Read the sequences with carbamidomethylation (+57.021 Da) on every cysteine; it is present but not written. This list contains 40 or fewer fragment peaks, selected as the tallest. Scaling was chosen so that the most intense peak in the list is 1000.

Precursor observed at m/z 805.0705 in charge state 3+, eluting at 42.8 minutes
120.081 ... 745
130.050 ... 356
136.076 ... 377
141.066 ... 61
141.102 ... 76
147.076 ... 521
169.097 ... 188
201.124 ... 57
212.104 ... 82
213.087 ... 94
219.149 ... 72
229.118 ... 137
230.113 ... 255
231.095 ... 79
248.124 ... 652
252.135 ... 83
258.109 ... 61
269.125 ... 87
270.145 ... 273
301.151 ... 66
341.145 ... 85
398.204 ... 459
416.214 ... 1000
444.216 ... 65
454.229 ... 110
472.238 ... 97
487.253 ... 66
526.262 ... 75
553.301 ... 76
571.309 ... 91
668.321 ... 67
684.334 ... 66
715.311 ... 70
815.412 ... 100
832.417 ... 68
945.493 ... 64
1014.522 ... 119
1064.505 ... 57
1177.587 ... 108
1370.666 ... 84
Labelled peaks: none made
Best match: unidentified

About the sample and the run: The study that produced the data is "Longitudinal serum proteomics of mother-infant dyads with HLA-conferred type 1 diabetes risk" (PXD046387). In terms of species, the sample is from Homo sapiens. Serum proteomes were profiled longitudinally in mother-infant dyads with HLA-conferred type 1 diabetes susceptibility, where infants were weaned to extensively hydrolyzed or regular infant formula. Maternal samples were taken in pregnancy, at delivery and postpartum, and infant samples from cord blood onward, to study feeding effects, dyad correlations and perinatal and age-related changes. Recorded for this sample: material: serum; clinical group: HLA-conferred type 1 diabetes risk; time: time of delivery. enzyme=trypsin. The measurements used Q Exactive HF as the mass spectrometer and HCD for fragmentation.